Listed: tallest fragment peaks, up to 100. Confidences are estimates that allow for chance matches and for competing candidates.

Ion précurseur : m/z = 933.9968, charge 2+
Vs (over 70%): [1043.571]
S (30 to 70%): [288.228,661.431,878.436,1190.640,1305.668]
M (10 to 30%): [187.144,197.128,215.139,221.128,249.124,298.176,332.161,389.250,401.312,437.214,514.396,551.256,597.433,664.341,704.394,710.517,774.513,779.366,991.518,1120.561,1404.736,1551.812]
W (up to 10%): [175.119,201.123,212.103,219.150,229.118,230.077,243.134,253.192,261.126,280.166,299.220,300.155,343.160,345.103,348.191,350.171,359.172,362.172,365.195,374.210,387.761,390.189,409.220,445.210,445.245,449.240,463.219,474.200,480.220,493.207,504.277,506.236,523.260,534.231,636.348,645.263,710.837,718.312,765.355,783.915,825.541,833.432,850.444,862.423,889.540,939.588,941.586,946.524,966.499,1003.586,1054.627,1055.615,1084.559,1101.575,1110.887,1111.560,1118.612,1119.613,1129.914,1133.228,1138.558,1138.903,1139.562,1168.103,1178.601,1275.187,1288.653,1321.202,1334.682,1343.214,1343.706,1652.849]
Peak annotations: 175.119 (y1) | 187.144 (a2) | 197.128 (b2-H2O) | 215.139 (b2) | 298.176 (b3-H2O) | 332.161 (int TTF-H2O) | 348.191 (int TFV) | 350.171 (int TTF) | 362.172 (int FVD) | 389.250 (y3) | 445.245 (b4-H2O) | 449.240 (int TTFV) | 463.219 (int TFVD) | 504.277 (y4) | 704.394 (y6) | 833.432 (y7) | 946.524 (y8) | 1043.571 (y9) | 1190.640 (y10) | 1288.653 (y11-NH3) | 1305.668 (y11) | 1404.736 (y12) | 1551.812 (y13) | 1652.849 (y14)
Match: ITTFVDFPIESLDLTR (0.99)
Formula: C86H135N19O27; Theoretical neutral mass: 1865.9775 Da; Mass error: +0.8 ppm; Matched intensity: 40%; Bond coverage: 12 of 15; Order not shown by the fragments: I1-T2, S11-L12, L14-T15

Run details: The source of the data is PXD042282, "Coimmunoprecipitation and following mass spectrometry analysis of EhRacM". Organism: Entamoeba histolytica HM-1:IMSS. Conditions of this sample: strain: HM-1:IMSS; material: trophozoites; genotype: empty vector (pEhEx-HA mock); treatment: DSP crosslinking; medium: BIS medium; extract: anti-HA co-immunoprecipitation eluate. The proteins were cleaved with trypsin. The measurements were made on Orbitrap Fusion Lumos.